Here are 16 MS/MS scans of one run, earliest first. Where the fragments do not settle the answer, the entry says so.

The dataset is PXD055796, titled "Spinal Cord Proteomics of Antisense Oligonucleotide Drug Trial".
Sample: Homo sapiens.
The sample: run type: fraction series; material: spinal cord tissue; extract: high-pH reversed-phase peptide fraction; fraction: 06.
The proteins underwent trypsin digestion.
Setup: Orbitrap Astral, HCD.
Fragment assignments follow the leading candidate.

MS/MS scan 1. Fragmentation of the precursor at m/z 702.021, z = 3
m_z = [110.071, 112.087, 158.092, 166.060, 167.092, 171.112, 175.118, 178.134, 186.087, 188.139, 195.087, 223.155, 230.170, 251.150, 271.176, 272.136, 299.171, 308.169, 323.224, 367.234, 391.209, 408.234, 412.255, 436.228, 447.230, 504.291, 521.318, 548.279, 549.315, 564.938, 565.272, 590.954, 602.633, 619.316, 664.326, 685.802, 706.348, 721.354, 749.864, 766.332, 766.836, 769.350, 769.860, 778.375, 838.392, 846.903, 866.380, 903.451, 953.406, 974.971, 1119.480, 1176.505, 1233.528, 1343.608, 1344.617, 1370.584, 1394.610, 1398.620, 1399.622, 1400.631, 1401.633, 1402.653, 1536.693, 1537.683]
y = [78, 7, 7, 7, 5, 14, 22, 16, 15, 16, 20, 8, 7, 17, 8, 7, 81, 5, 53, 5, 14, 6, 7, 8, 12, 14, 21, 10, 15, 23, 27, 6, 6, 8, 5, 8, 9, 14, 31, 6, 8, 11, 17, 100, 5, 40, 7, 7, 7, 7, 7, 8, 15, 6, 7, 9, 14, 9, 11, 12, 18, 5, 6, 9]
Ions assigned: y_1 (175.118), y_4 (447.230), y_5 (548.279), y_6 (619.316), y_7 (706.348), y_8 (866.380), y_9 (953.406), y_1-NH3 (158.092), y_2-NH3 (272.136), y_11-H2O (1119.480), y_12-H2O (1176.505), y_13-H2O (1233.528), y_14-H2O (1370.584), y_14-H2O++ (685.802), int. GQL (299.171), int. LHG (308.169), int. GQLH (436.228), imm H (110.071), imm R-NH3 (112.087)
Candidate: (+304.21)-LGQLHGGPSSC(+57.02)SATGTNR, 90%

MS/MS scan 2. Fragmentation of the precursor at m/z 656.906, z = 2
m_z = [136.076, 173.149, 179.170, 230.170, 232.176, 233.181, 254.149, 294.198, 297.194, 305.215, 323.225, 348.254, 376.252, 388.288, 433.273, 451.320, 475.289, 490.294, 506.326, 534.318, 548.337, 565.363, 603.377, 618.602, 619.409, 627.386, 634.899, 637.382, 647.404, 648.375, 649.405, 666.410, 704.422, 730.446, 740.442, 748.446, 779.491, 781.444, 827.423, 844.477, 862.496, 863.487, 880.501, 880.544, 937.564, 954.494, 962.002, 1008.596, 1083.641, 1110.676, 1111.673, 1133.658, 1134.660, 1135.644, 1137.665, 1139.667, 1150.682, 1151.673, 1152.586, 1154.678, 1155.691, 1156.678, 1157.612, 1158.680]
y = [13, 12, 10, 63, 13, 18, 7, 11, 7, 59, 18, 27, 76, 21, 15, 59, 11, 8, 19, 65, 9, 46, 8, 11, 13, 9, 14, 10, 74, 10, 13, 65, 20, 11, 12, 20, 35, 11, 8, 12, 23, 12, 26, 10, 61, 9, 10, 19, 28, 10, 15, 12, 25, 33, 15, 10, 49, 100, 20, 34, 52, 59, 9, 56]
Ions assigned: y_1 (451.320), y_2 (565.363), y_3 (666.410), y_4 (779.491), y_5 (880.544), y_6 (937.564), b_1 (376.252), b_2 (433.273), b_3 (534.318), b_4 (647.404), b_5 (748.446), b_6 (862.496), y_2-NH3 (548.337), b_5-H2O (730.446), b_6-H2O (844.477), a_1 (348.254), a_3 (506.326), a_4 (619.409), whole tag (305.215)
Candidate: (+304.21)-AGTLTNK(+304.21), 99%

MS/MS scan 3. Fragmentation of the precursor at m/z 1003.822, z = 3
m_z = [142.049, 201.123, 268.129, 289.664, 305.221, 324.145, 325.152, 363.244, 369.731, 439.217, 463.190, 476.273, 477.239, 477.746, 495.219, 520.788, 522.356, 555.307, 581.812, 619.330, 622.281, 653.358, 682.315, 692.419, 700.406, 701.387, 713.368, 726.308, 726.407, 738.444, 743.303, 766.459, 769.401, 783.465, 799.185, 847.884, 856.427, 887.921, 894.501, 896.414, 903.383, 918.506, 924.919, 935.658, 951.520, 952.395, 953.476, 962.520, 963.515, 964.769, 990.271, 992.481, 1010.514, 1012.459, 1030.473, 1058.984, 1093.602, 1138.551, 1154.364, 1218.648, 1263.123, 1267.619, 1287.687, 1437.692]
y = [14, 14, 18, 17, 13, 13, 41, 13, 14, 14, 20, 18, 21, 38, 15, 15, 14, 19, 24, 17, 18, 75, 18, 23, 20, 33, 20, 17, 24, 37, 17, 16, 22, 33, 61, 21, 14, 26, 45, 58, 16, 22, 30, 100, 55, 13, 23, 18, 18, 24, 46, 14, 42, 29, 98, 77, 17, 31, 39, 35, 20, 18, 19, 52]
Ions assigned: y_9 (769.401), y_10 (856.427), y_11 (953.476), y_11++ (477.239), y_12 (1010.514), y_13 (1138.551), y_14 (1267.619), y_16 (1437.692), y_19++ (847.884), y_20++ (896.414), y_21++ (924.919), b_4 (653.358), b_6 (894.501), b_7 (951.520), b_10 (1218.648), y_12-H2O (992.481), y_20-NH3++ (887.921), int. GPP(+15.99) (268.129), int. GPP(+15.99)G (325.152)
Candidate: (+304.21)-GFSGLQGPP(+15.99)GPP(+15.99)GSP(+15.99)GEQGPSGASGPAGPR, 35%

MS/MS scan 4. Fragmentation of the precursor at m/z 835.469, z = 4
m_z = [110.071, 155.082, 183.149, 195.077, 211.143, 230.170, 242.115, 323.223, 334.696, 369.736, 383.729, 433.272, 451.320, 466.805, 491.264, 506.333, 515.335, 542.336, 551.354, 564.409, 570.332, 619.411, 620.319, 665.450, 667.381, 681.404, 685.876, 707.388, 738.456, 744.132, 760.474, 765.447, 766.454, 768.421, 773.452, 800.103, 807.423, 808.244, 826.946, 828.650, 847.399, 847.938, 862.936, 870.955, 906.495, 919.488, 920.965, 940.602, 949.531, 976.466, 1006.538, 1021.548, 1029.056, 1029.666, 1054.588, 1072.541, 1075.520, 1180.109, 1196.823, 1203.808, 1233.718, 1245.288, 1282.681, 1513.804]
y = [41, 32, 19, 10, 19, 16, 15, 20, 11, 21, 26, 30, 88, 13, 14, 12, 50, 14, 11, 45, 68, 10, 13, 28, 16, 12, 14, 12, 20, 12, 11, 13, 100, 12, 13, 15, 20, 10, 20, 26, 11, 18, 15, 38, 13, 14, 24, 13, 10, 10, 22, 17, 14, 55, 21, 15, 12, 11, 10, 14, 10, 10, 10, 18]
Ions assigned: y_1 (451.320), y_2 (564.409), y_3 (665.450), y_6++ (466.805), y_7 (1029.666), y_7++ (515.335), b_1 (433.272), b_2 (570.332), b_3 (667.381), b_4 (766.454), b_4++ (383.729), b_10++ (685.876), b_12++ (807.423), y_7-H2O++ (506.333), b_13-NH3++ (862.936), a_2 (542.336), a_4 (738.456), int. PG (155.082), int. PL-CO (183.149), int. PL (211.143), int. SPG (242.115), int. PPPAQ (491.264), imm H (110.071)
Candidate: (+304.21)-QHPVPPPAQNQN(+0.98)QVRSPGAPGPLTLK(+304.21) as its M+1 isotope, 65%; alternatively (+304.21)-QHPVPPPAQNQ(+0.98)NQVRSPGAPGPLTLK(+304.21) as its M+1 isotope, 10%; alternatively (+304.21)-QHPVPPPAQN(+0.98)QNQVRSPGAPGPLTLK(+304.21) as its M+1 isotope, 5%

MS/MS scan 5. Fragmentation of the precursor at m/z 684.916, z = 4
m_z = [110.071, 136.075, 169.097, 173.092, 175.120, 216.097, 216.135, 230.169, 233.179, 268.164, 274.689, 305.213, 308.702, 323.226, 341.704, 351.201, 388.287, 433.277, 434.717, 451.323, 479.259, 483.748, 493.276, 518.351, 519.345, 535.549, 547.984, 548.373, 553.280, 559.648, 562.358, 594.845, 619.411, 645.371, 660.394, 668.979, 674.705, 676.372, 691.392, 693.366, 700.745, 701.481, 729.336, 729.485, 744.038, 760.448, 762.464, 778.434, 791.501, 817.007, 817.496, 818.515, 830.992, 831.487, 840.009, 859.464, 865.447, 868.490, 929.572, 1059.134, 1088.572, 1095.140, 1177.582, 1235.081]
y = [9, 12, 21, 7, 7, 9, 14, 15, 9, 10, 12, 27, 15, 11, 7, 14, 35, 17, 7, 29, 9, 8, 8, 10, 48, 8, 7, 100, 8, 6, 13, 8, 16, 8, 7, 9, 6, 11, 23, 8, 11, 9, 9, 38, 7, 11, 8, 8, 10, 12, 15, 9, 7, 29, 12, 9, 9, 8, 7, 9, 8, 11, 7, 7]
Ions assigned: y_1 (451.323), y_2 (548.373), y_2++ (274.689), y_3 (619.411), y_5 (791.501), b_2 (519.345), b_4 (729.485), int. PAV (268.164), int. EEK(+304.21) (691.392), whole tag (305.213)
Candidate: (+304.21)-TIPITREEK(+304.21)PAVTAAPK(+304.21) as its M+2 isotope, 60%

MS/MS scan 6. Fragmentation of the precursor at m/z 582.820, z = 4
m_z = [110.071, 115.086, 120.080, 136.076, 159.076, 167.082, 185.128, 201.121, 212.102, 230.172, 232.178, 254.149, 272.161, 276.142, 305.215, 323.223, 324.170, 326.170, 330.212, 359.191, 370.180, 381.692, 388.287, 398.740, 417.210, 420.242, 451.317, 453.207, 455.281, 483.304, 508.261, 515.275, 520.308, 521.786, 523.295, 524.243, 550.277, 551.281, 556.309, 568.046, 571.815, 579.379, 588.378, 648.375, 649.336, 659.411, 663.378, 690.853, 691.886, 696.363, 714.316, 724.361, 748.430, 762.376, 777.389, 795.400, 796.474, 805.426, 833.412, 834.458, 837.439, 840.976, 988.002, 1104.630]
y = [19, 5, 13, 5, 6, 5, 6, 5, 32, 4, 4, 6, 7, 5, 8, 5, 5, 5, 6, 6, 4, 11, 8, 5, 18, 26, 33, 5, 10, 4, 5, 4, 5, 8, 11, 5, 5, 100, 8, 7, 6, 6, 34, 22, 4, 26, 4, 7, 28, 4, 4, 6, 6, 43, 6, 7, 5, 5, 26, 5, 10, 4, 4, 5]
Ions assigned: y_1 (451.317), y_2 (588.378), y_3 (659.411), y_3++ (330.212), y_4 (796.474), y_4++ (398.740), y_5++ (455.281), y_7++ (556.309), y_9++ (648.375), y_10++ (691.886), y_11++ (748.430), y_13++ (840.976), b_1 (420.242), b_2 (551.281), b_4 (762.376), b_5 (833.412), a_2 (523.295), int. SA (159.076), int. AL (185.128), int. LS (201.121), int. PN (212.102), int. ALS-H2O (254.149), int. ALS (272.161), int. SALS (359.191), int. SDLH (453.207), imm H (110.071), whole tag (305.215)
Candidate: (+304.21)-DMPNALSALSDLHAHK(+304.21), 99%

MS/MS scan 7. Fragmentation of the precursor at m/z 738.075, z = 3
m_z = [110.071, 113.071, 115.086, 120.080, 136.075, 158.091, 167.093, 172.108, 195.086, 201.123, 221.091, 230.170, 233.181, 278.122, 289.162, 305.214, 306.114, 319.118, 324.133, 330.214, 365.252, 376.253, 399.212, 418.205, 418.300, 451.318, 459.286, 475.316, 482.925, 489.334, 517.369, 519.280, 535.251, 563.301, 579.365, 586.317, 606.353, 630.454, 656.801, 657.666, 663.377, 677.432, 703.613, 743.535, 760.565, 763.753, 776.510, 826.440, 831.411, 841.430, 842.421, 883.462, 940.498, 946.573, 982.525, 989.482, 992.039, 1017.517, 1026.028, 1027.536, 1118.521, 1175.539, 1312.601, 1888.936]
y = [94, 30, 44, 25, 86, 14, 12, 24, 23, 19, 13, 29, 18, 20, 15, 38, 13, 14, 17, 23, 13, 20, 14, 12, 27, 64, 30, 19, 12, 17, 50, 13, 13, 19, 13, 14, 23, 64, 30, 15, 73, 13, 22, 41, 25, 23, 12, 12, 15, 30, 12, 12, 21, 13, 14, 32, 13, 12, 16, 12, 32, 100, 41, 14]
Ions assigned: y_2 (289.162), y_3 (418.205), y_6 (831.411), y_8 (989.482), y_9 (1118.521), y_10 (1175.539), y_11 (1312.601), y_11++ (656.801), b_1 (418.300), b_2 (517.369), b_3 (630.454), b_4 (743.535), y_1-NH3 (158.091), imm H (110.071), whole tag (305.214)
Candidate: (+304.21)-LVLIRHGESAWNLENR as its M+1 isotope, 90%

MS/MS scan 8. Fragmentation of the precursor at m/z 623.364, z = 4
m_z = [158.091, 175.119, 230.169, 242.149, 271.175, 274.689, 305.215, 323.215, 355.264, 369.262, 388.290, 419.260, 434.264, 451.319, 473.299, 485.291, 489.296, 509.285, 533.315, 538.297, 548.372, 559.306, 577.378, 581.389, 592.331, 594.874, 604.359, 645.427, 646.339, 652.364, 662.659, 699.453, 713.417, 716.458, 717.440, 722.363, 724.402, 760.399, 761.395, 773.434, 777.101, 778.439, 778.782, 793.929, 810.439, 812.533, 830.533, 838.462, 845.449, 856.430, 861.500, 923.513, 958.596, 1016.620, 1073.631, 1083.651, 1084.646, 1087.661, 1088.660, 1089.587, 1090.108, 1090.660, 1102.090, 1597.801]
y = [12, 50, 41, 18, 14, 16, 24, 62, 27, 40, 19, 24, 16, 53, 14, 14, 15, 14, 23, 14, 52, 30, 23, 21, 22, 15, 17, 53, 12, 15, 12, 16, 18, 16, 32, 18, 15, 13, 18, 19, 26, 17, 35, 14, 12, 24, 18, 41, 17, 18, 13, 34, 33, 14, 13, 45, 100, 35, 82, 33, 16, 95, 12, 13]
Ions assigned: y_1 (451.319), y_2 (548.372), y_2++ (274.689), y_3 (645.427), y_3++ (323.215), y_4 (716.458), y_7++ (533.315), b_1++ (369.262), b_7++ (713.417), b_9++ (838.462), b_11++ (923.513), y_9-H2O++ (646.339), whole tag (305.215)
Candidate: (+304.21)-K(+304.21)PFSIEDVEVAPPK(+304.21) with a sodium ion in place of a proton (+21.982 Da); the site is not settled, 90%

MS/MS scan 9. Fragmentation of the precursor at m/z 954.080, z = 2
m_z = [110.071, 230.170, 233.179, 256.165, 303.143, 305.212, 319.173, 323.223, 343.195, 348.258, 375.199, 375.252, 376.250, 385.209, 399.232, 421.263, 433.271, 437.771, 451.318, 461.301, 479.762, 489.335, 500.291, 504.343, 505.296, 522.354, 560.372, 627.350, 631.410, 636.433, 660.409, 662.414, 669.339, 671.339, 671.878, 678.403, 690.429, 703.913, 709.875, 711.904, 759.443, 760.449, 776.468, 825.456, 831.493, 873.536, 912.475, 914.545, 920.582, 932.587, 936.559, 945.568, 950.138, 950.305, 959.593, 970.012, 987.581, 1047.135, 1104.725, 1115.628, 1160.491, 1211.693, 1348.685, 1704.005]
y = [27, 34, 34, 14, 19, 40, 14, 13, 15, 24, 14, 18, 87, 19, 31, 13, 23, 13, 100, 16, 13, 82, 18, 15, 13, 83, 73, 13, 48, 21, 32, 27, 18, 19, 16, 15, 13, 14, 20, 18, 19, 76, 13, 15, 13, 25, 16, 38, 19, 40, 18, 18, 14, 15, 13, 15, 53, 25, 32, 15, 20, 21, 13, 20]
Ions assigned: y_1 (451.318), y_2 (522.354), y_5 (920.582), b_1 (376.250), b_2 (489.335), b_3 (560.372), b_4 (631.410), b_5 (760.449), b_6 (873.536), b_7 (987.581), y_2-H2O (504.343), b_9-H2O (1211.693), a_1 (348.258), prec-NH3++ (945.568), int. LAA (256.165), int. LAAE (385.209), int. Q(+0.98)LR (399.232), whole tag (305.212)
Candidate: (+304.21)-ALAAELNQ(+0.98)LRAK(+304.21), 90%

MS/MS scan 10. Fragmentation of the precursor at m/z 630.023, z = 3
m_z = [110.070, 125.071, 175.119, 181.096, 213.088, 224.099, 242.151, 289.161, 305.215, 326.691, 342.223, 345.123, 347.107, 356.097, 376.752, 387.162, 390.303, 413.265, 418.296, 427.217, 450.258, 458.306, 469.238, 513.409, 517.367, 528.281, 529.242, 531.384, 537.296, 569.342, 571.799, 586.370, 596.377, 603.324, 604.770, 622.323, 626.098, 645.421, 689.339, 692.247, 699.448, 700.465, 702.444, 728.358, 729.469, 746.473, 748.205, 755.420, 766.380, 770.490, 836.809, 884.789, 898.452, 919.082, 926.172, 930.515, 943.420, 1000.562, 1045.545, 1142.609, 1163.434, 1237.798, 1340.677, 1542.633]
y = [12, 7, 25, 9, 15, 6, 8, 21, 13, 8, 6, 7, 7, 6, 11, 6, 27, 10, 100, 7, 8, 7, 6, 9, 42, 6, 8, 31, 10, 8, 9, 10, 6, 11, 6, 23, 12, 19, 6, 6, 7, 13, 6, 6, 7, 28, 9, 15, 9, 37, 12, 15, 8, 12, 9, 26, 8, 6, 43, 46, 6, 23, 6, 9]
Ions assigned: y_1 (175.119), y_4 (458.306), y_5 (586.370), y_6 (699.448), y_7 (770.490), y_8 (930.515), y_9 (1045.545), y_10 (1142.609), y_10++ (571.799), y_11++ (622.323), b_1 (418.296), b_2 (531.384), b_3 (645.421), b_4 (746.473), y_5-NH3 (569.342), y_12-NH3 (1340.677), a_1 (390.303), int. PN(+0.98) (213.088), int. LQ (242.151), whole tag (305.215)
Candidate: (+304.21)-ILNTPN(+0.98)C(+57.02)ALQIVAR, 99%

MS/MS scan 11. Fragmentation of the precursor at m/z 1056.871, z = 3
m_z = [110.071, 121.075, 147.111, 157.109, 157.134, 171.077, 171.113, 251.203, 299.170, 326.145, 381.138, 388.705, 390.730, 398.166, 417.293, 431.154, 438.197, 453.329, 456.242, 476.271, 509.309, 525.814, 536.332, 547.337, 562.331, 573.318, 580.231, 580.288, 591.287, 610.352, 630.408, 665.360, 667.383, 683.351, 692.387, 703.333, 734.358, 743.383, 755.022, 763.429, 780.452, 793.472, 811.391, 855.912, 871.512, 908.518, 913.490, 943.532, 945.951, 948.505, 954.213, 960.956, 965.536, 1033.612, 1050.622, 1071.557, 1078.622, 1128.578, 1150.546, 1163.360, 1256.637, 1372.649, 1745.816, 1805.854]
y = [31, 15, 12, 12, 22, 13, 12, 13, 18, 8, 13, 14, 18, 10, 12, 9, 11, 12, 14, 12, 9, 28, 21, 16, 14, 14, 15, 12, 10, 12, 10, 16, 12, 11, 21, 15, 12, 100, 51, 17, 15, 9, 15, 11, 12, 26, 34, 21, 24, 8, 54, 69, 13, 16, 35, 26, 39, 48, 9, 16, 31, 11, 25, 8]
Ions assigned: y_5 (573.318), y_7 (743.383), y_9 (913.490), y_11 (1071.557), y_12 (1128.578), y_13 (1256.637), y_18++ (855.912), y_20++ (960.956), b_2 (509.309), b_3 (610.352), b_5 (780.452), b_6 (908.518), b_7 (965.536), b_8 (1078.622), y_1-H2O (157.109), y_19-H2O (1805.854), b_7-NH3 (948.505), a_8 (1050.622), int. GLQ (299.170), int. GPNG (326.145), int. PNGE (398.166), int. P(+15.99)GPP(+15.99)G (438.197)
Candidate: (+304.21)-GFTGLQGLP(+15.99)GPP(+15.99)GPNGEQGSAGIP(+15.99)GPFGPR, 70%

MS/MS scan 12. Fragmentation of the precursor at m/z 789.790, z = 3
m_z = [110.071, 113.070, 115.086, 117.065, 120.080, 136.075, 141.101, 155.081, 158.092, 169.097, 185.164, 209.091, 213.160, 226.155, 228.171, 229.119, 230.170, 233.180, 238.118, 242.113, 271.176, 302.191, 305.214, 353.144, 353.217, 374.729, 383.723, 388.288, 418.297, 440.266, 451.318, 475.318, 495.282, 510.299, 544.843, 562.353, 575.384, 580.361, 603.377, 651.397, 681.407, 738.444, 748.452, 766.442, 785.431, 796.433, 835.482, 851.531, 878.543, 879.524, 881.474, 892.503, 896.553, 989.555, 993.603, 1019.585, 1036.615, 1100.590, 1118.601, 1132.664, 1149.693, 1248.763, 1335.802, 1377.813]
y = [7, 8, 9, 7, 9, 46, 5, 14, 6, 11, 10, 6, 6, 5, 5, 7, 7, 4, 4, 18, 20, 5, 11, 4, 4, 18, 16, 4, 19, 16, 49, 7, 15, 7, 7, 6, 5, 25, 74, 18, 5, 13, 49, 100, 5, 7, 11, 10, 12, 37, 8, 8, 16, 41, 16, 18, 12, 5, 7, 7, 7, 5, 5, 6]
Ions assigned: y_1 (451.318), y_2 (580.361), y_3 (651.397), y_4 (748.452), y_4++ (374.729), y_5 (835.482), y_6 (892.503), y_7 (989.555), y_7++ (495.282), y_8 (1118.601), b_1 (418.297), b_2 (475.318), b_6 (1036.615), b_7 (1149.693), b_8 (1248.763), b_9 (1377.813), b_11++ (766.442), y_2-H2O (562.353), y_8-H2O (1100.590), b_6-NH3 (1019.585), b_6-NH3++ (510.299), b_7-NH3 (1132.664), int. PA-CO (141.101), int. PG (155.081), int. PA (169.097), int. LV-CO (185.164), int. LV (213.160), int. VE (229.119), int. PGS (242.113), imm Y (136.075), whole tag (305.214)
Candidate: (+304.21)-LGQ(+0.98)YIRLVEPGSPAEK(+304.21) as its M+1 isotope, 90%

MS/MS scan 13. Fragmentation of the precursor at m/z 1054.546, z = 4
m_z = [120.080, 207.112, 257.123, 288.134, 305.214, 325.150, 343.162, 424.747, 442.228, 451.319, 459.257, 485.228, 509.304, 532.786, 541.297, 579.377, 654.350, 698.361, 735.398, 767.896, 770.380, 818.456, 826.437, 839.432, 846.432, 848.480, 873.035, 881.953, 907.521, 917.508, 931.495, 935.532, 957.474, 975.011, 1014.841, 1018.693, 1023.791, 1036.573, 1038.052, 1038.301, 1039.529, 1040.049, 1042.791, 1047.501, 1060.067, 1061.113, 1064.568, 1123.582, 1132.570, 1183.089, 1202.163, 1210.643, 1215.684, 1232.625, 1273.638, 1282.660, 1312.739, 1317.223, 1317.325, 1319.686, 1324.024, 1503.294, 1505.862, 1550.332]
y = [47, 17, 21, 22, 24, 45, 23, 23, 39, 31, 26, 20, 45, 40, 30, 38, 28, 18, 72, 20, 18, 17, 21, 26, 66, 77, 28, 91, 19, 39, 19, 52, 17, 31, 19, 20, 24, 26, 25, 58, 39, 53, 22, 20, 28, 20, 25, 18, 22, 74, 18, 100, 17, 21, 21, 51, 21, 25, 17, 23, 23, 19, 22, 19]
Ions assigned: y_1 (451.319), y_2 (579.377), y_12++ (846.432), y_13++ (881.953), y_14++ (931.495), y_15++ (975.011), y_16++ (1039.529), y_17++ (1132.570), y_18++ (1183.089), y_19++ (1232.625), b_2 (509.304), b_4 (735.398), b_5 (848.480), b_8 (1210.643), y_20-NH3++ (1273.638), b_6-H2O (917.508), b_7-H2O (1064.568), int. TW (288.134), int. PSSA (343.162), int. PSSAV (442.228), int. PSSAVV (541.297), imm F (120.080), whole tag (305.214)
Candidate: (+304.21)-GFPEISFQPSSAVVVTWESVAPYQGPSRDPDQK(+304.21) as its M+1 isotope, 90%

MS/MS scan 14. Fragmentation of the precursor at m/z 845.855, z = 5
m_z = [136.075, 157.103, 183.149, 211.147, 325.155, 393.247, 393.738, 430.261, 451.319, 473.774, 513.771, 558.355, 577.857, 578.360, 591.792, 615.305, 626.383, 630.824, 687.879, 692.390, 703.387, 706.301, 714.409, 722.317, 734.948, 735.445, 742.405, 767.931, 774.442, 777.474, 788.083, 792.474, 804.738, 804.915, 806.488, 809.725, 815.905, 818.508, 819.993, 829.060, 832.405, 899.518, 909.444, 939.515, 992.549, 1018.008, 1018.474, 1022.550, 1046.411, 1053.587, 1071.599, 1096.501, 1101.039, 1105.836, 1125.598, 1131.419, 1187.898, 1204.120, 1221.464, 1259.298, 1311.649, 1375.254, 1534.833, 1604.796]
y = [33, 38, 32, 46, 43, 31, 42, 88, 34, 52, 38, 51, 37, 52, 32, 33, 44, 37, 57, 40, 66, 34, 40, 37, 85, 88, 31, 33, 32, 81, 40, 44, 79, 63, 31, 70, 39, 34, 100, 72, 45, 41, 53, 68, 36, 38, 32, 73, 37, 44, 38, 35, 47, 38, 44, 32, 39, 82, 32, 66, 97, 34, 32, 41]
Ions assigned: y_1 (451.319), y_7 (1053.587), b_8++ (734.948), b_10++ (819.993), b_13++ (1022.550), b_23-NH3++ (1534.833), b_8++ isotope (735.445)
Candidate: (+304.21)-SK(+304.21)PTDIFAIGFEEMVELN(+0.98)AGNIVSASTTNQK(+304.21), 30%; alternatively (+304.21)-SK(+304.21)PTDIFAIGFEEMVELNAGN(+0.98)IVSASTTNQK(+304.21), 30%

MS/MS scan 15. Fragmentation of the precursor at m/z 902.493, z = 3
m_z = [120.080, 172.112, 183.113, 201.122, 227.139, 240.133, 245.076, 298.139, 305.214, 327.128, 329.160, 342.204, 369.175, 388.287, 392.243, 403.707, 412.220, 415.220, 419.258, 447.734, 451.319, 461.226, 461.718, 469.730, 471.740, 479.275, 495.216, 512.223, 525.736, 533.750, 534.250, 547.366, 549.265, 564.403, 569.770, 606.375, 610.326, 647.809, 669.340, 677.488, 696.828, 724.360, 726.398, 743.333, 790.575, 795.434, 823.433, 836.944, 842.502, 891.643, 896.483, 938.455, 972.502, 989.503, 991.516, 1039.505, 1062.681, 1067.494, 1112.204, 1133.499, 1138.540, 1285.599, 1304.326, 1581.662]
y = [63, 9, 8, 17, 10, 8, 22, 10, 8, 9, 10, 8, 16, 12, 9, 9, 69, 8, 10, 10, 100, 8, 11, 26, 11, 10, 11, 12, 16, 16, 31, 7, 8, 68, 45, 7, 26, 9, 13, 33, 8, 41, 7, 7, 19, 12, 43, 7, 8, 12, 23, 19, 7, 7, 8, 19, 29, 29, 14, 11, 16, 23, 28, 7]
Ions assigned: y_1 (451.319), y_2 (564.403), y_3 (677.488), y_4 (790.575), b_1 (392.243), b_2 (479.275), b_3 (610.326), b_4 (724.360), b_5 (823.433), b_6 (938.455), b_7 (1067.494), b_8 (1138.540), b_9 (1285.599), a_5 (795.434), a_7 (1039.505), prec-NH3+++ (896.483), int. SL-H2O (183.113), int. SL (201.122), int. DE (245.076), int. DIL (342.204), imm F (120.080), whole tag (305.214)
Candidate: (+304.21)-SSMNVDEAFSSLARDILLK(+304.21) as its M+1 isotope, 90%

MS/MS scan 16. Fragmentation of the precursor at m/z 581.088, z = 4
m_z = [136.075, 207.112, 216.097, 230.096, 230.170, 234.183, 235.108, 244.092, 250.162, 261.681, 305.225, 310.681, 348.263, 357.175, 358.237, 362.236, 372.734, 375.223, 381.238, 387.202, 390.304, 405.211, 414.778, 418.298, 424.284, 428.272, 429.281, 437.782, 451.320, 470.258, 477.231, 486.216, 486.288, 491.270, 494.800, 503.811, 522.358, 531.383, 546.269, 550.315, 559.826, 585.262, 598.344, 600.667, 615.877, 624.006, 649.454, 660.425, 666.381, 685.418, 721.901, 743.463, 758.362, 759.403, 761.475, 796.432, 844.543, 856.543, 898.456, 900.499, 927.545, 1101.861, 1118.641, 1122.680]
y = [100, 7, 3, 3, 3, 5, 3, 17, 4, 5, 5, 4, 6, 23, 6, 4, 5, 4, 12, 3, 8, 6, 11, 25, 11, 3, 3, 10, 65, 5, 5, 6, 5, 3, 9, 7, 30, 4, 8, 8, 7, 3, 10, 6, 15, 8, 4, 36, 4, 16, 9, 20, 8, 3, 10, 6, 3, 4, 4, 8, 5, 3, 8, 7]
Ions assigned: y_1 (451.320), y_2 (522.358), y_2++ (261.681), y_3 (685.418), y_5 (927.545), y_8++ (666.381), b_1 (418.298), b_2 (531.383), b_3 (660.425), b_4 (761.475), b_4-H2O (743.463), b_5-H2O (856.543), a_1 (390.304), int. YA-CO (207.112), int. DQ-CO (216.097), int. YA (235.108), int. DQ (244.092), int. IDQ (357.175), int. QLY (405.211), int. IDQL (470.258), int. LEYA (477.231), imm Y (136.075)
Candidate: (+304.21)-LLETIDQLYLEYAK(+304.21) as its M+1 isotope, 99%